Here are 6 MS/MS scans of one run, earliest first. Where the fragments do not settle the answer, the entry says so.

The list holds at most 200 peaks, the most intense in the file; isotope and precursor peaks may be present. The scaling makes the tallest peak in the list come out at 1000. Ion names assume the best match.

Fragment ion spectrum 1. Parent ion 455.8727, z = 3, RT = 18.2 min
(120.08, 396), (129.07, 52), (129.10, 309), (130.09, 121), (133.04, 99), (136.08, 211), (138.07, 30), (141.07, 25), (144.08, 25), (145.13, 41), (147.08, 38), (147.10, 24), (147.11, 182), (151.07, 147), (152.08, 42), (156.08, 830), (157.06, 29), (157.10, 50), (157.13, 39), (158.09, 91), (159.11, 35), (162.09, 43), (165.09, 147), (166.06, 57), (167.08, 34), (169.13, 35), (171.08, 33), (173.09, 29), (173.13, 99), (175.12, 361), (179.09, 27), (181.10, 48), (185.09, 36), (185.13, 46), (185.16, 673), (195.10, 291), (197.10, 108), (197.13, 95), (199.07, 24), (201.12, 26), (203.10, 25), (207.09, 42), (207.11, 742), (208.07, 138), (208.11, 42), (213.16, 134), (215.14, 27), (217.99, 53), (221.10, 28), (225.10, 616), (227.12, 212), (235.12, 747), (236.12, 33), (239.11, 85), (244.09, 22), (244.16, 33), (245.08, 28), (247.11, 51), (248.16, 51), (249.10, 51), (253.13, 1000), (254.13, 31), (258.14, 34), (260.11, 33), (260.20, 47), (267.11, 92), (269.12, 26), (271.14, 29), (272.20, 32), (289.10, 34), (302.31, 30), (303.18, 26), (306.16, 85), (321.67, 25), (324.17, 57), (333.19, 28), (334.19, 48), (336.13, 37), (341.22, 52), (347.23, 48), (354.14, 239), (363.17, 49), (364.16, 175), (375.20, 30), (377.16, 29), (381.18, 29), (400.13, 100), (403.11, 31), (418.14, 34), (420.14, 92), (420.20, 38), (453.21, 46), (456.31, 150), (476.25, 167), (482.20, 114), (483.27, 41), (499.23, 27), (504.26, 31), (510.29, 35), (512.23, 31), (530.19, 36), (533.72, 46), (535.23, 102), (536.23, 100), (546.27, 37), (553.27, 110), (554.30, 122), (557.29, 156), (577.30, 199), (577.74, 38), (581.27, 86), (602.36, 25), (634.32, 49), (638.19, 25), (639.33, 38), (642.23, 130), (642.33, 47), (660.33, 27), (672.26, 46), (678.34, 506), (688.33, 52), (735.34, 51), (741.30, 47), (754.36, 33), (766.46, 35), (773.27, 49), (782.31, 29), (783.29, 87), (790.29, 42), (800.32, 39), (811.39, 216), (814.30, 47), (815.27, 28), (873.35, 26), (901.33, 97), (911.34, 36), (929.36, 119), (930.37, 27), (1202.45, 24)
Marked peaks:
y1 +H: 156.08
y2 +P: 253.13
y3 +Q: 381.18
y4 +M: 512.23
y5 +C(cam): 672.26
y6 +Q: 800.32
y7 +E: 929.36
y8^2 +H: 533.72
b2 +LV: 213.16
y1-H2O: 138.07
y2-H2O: 235.12
y3-NH3: 364.16
y6-NH3: 783.29
a2: 185.16
a3: 272.20
int VSH-H2O: 306.16
int VSH: 324.17
int SHE: 354.14
int EQC(cam)-H2O: 400.13
int EQC(cam): 418.14
int QC(cam)M: 420.14
int VSHE: 453.21
int SHEQ: 482.20
Imm-C(cam): 133.04
y2-H2O isotope: 236.12
y2 isotope: 254.13
y7 isotope: 930.37
Best candidate: LVSHEQC(cam)MQPH - 0.99
Chemical formula: C56H88N18O18S2
Cleavages seen: 9 of 10
Neutral mass: 1364.596 Da

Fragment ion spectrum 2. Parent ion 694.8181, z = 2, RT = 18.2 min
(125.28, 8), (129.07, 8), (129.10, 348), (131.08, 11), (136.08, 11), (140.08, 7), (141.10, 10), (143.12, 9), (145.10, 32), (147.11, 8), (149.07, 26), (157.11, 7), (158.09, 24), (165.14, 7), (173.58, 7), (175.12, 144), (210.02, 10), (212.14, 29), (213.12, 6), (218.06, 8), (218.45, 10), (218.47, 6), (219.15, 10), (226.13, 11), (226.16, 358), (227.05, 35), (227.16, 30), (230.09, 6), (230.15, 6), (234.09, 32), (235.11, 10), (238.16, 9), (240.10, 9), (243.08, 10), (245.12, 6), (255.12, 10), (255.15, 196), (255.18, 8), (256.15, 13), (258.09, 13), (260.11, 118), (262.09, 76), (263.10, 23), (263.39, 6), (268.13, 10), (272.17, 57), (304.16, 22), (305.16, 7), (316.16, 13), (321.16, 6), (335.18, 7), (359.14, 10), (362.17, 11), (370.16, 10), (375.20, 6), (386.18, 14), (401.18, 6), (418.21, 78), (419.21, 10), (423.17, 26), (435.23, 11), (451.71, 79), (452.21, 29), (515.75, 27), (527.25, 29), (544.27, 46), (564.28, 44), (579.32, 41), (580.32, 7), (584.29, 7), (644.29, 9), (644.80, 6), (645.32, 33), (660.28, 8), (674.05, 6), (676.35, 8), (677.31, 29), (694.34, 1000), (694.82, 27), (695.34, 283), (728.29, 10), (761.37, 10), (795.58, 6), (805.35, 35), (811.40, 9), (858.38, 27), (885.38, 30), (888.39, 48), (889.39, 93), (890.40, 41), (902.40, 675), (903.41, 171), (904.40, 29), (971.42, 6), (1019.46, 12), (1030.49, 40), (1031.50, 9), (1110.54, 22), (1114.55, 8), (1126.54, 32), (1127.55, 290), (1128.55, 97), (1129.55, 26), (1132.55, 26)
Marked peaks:
y1 +R: 175.12
y2 +E: 304.16
y4 +PE(me): 544.27
y5 +T: 645.32
y6 +C(cam): 805.35
y7 +P: 902.40
y7^2: 451.71
y8 +K: 1030.49
y8^2: 515.75
y9 +P: 1127.55
y9^2: 564.28
y10^2 +C(cam): 644.29
b2 +TC(cam): 262.09
b3 +P: 359.14
b5 +KP: 584.29
y1-H2O: 157.11
y1-NH3: 158.09
y4-NH3: 527.25
y7-NH3: 885.38
a2: 234.09
precursor^2: 694.82
int PK: 226.16
int C(cam)P-CO: 230.09
int C(cam)P: 258.09
int C(cam)PK: 386.18
int PC(cam)TPE(me)E: 728.29
int PK isotope: 227.16
y2 isotope: 305.16
y7^2 isotope: 452.21
y7 isotope: 903.41
y8 isotope: 1031.50
y9 isotope: 1128.55
y9 2nd isotope: 1129.55
Best candidate: TC(cam)PKPC(cam)TPE(me)ER - 0.80 or TC(cam)PKPC(cam)TPEE(me)R - 0.05
Neutral mass: 1387.622 Da

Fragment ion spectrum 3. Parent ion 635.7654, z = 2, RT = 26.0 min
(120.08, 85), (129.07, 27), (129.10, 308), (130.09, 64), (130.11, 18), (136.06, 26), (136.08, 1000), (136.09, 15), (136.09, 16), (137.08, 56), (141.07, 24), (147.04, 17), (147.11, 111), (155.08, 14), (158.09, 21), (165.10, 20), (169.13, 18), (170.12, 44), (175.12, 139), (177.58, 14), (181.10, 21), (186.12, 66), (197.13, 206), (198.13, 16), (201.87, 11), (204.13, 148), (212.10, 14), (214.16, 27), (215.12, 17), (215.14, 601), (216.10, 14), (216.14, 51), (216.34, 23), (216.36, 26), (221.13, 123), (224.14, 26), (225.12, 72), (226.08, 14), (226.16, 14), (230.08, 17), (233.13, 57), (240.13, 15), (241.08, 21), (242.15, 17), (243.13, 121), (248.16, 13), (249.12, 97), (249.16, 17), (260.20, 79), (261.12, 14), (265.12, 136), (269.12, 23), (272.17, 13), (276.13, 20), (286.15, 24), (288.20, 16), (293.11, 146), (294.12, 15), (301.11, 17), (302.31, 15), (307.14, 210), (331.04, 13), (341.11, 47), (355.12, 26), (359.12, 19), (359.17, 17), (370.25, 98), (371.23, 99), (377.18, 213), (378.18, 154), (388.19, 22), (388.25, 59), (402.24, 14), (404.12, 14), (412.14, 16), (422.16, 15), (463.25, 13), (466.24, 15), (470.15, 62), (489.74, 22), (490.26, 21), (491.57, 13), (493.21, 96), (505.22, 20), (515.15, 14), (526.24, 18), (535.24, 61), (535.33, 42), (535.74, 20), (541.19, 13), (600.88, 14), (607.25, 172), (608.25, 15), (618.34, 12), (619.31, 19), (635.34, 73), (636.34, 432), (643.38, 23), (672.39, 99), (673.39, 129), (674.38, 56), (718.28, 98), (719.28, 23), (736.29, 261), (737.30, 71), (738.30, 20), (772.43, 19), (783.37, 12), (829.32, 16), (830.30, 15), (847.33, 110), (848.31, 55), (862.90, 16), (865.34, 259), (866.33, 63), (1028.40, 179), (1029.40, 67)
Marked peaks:
y1 +K: 147.11
y2 +G: 204.13
y3 +C: 307.14
y4 +A: 378.18
y5 +D: 493.21
y6 +N: 607.25
y7 +E: 736.29
y8 +E: 865.34
y9 +Y: 1028.40
b2 +EL: 243.13
b4 +YE: 535.24
y1-H2O: 129.10
y1-NH3: 130.09
y2-H2O: 186.12
y7-H2O: 718.28
y8-H2O: 847.33
y8-NH3: 848.31
b2-H2O: 225.12
b3-H2O: 388.19
a2: 215.14
int ND: 230.08
int YE-CO: 265.12
int YE: 293.11
int NDA: 301.11
int END-H2O: 341.11
int END: 359.12
int NDAC: 404.12
int YEE: 422.16
Imm-Y: 136.08
y1-H2O isotope: 130.11
Imm-Y isotope: 137.08
a2 isotope: 216.14
int YE isotope: 294.12
y6 isotope: 608.25
y7-H2O isotope: 719.28
y7 isotope: 737.30
y7 2nd isotope: 738.30
y8 isotope: 866.33
y9 isotope: 1029.40
Best candidate: ELYEENDACGK - 0.99
Chemical formula: C52H79N13O22S
Cleavages seen: 9 of 10
Neutral mass: 1269.516 Da

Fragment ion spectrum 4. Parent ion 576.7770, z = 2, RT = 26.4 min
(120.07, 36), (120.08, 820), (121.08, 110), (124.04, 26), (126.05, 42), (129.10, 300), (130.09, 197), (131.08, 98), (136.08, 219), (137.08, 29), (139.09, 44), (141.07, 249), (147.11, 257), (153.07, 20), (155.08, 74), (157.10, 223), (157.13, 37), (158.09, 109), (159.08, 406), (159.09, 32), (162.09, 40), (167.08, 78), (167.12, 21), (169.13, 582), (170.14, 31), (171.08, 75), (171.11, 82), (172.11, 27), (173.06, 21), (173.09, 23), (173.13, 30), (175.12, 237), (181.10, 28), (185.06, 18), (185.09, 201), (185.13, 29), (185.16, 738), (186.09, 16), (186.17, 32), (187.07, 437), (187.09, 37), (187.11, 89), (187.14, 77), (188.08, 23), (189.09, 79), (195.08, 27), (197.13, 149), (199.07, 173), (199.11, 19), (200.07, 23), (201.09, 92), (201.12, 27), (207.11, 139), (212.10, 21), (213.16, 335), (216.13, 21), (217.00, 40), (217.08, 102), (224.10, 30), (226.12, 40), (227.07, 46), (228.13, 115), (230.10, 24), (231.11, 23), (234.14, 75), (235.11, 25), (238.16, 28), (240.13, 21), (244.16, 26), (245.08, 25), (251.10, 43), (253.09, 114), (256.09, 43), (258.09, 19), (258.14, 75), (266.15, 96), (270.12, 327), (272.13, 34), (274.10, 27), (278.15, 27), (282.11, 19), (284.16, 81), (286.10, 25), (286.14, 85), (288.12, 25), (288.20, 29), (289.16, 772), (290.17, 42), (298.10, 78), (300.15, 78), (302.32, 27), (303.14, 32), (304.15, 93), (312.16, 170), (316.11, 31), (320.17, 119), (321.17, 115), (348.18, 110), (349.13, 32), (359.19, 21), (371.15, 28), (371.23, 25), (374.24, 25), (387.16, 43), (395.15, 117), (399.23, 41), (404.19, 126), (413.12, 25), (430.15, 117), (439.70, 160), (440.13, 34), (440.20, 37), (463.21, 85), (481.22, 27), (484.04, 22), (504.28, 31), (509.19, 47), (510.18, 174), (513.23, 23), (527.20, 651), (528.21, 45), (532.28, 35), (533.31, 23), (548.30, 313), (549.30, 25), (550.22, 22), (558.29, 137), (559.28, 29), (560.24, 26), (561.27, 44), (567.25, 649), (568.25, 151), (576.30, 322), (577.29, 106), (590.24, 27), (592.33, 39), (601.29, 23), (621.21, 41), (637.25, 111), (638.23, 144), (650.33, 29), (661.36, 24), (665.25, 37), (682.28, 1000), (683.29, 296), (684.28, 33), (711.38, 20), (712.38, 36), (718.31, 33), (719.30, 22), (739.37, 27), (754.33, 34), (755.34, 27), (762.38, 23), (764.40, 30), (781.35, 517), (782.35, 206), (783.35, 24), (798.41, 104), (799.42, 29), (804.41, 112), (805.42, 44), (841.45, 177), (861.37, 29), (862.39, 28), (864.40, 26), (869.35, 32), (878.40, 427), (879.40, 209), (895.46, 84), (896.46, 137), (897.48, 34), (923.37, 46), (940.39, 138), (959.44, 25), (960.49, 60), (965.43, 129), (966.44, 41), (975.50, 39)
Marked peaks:
y2 +HN: 270.12
y3 +C(cam): 430.15
y4 +P: 527.20
y6 +VQ: 754.33
y7 +D: 869.35
y8 +A: 940.39
b2 +VL: 213.16
b4 +AD: 399.23
y2-NH3: 253.09
y3-NH3: 413.12
y4-H2O: 509.19
y4-NH3: 510.18
y5-NH3: 638.23
y8-NH3: 923.37
a2: 185.16
a4: 371.23
a2 isotope: 186.17
y4 isotope: 528.21
y6 isotope: 755.34
Best candidate: VLADVQPC(cam)HN - 0.99
Chemical formula: C48H77N15O16S
Cleavages seen: 6 of 9
Neutral mass: 1151.539 Da

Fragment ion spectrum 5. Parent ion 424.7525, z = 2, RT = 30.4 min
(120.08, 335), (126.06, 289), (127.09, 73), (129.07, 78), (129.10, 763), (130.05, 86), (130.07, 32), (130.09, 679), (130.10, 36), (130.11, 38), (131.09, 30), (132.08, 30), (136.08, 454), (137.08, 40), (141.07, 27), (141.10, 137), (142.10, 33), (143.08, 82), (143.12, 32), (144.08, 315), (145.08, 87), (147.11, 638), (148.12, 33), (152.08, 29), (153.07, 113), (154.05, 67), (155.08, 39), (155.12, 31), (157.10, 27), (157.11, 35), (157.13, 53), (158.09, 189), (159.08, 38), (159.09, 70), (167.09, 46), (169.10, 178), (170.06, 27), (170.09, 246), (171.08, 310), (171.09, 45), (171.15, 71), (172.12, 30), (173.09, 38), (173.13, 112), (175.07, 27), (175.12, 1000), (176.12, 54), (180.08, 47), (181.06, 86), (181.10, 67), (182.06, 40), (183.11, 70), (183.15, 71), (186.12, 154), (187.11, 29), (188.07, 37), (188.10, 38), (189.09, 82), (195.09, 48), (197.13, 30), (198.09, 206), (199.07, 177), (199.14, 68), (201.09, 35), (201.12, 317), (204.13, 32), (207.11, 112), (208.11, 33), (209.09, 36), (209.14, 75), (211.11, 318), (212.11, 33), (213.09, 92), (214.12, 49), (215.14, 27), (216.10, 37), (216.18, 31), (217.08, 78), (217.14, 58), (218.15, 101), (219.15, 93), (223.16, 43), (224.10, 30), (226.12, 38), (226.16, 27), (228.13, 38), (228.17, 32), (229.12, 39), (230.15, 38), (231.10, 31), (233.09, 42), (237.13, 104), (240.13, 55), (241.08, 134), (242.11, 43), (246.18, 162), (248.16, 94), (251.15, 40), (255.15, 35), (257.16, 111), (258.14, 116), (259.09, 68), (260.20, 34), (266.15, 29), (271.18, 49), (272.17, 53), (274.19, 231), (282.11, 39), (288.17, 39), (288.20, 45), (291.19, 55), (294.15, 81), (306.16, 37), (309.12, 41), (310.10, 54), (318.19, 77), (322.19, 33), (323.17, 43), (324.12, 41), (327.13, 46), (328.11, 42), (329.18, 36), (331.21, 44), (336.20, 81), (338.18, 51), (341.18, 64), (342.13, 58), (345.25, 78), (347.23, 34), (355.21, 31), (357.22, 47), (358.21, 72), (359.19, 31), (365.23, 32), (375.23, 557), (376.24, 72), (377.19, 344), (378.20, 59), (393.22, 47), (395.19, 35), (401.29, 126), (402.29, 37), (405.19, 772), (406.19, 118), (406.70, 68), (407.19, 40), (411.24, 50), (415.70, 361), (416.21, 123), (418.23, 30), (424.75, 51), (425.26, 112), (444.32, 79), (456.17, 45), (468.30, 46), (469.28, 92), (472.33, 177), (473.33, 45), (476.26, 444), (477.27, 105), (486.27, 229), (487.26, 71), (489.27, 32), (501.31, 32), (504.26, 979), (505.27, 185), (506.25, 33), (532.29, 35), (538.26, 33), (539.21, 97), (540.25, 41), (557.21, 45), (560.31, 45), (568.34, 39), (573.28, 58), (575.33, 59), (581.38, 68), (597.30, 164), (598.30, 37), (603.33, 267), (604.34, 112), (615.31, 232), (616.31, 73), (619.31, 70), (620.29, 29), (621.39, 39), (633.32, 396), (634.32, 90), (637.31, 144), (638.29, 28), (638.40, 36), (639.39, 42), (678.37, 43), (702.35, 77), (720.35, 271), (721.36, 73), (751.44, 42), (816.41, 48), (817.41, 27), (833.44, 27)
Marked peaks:
y1 +K: 147.11
y2 +V: 246.18
y3 +V: 345.25
y4 +V: 444.32
y5 +H: 581.38
y5^2: 291.19
y6 +G: 638.40
b2 +LN(-nh3): 211.11
b4 +GH: 405.19
b6 +VV: 603.33
y1-H2O: 129.10
y1-NH3: 130.09
y2-H2O: 228.17
a2: 183.11
a3: 240.13
a4: 377.19
a6: 575.33
precursor^2: 424.75
int HVV: 336.20
int GHVV: 393.22
y1-NH3 isotope: 131.09
y1 isotope: 148.12
a4 isotope: 378.20
b4 isotope: 406.19
b4 2nd isotope: 407.19
Best candidate: LN(-nh3)GHVVVK - 0.70
Neutral mass: 847.490 Da

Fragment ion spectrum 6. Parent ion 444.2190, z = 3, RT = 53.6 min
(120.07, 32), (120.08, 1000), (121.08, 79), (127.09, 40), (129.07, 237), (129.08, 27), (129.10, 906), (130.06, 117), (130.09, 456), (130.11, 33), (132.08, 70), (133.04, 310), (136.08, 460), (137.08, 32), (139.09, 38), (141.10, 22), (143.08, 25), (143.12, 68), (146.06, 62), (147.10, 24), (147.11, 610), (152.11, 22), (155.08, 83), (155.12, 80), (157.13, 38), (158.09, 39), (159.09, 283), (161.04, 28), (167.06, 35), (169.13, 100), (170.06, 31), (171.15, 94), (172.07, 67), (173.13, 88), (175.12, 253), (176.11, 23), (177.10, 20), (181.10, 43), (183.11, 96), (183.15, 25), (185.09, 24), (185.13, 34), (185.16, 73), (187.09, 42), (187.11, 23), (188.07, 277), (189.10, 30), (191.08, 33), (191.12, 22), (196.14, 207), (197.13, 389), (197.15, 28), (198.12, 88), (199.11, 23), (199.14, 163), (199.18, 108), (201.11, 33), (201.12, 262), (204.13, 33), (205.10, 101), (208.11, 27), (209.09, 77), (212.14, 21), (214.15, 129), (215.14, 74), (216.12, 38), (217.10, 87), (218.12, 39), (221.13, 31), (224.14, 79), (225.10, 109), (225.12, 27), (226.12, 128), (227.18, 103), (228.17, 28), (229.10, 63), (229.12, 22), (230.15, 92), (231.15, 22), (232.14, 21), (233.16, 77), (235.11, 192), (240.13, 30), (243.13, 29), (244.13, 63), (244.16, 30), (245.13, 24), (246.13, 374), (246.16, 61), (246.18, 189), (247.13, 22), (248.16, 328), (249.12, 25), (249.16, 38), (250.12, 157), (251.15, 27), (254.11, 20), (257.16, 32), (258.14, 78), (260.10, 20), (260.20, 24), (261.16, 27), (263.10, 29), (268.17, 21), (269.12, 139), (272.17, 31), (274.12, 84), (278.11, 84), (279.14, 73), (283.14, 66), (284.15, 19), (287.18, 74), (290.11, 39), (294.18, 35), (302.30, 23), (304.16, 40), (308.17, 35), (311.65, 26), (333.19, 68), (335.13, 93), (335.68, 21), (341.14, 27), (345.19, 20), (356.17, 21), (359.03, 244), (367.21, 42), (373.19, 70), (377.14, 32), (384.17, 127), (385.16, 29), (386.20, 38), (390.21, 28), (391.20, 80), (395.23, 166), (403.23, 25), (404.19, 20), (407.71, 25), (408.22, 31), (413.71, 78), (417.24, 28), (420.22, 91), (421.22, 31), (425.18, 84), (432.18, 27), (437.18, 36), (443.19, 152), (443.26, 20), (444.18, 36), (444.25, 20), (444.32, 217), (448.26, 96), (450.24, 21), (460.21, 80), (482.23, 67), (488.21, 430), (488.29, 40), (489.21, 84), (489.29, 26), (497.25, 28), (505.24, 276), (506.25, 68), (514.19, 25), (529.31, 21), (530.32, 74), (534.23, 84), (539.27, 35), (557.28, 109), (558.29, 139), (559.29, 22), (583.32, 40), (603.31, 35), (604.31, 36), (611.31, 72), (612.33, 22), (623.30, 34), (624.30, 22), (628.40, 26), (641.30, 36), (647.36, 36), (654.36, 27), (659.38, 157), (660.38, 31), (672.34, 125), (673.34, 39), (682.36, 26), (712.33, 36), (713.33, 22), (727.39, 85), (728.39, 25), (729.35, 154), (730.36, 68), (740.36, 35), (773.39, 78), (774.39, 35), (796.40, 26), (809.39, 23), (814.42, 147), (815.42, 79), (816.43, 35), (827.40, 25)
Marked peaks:
y1 +K: 147.11
y2 +T: 248.16
y3 +F: 395.23
y4 +Y: 558.29
y5 +N: 672.34
y6 +G: 729.35
y7^2 +P: 413.71
b2 +KN(deam): 244.13
b3 +F: 391.20
b4 +N: 505.24
y1-H2O: 129.10
y1-NH3: 130.09
y2-H2O: 230.15
y6-NH3: 712.33
y7-NH3: 809.39
b2-H2O: 226.12
b3-H2O: 373.19
b4-NH3: 488.21
b6-H2O: 641.30
int NPG: 269.12
int GNY: 335.13
int N(deam)FN: 377.14
int NYF: 425.18
Imm-F: 120.08
Imm-Y: 136.08
Imm-F isotope: 121.08
y1-H2O isotope: 130.11
Imm-Y isotope: 137.08
b2 isotope: 245.13
b4-NH3 isotope: 489.21
b4 isotope: 506.25
y4 isotope: 559.29
y5 isotope: 673.34
y6-NH3 isotope: 713.33
y6 isotope: 730.36
Best candidate: KN(deam)FNPGNYFTK - 0.98
Chemical formula: C62H87N15O18
Cleavages seen: 9 of 10
Neutral mass: 1329.635 Da

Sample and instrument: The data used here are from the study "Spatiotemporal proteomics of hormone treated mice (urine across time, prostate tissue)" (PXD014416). Sampled organism(s): Mus musculus. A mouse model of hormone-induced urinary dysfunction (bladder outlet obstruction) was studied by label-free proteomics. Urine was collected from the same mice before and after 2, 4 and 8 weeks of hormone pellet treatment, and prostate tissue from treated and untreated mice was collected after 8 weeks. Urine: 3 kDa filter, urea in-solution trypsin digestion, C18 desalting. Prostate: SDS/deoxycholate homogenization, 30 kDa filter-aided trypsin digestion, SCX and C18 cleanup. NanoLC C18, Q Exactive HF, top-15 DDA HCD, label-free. Recorded for this sample: material: prostate; treatment: untreated; time: 8 weeks. Proteins were digested with trypsin. Spectra were acquired by HCD fragmentation.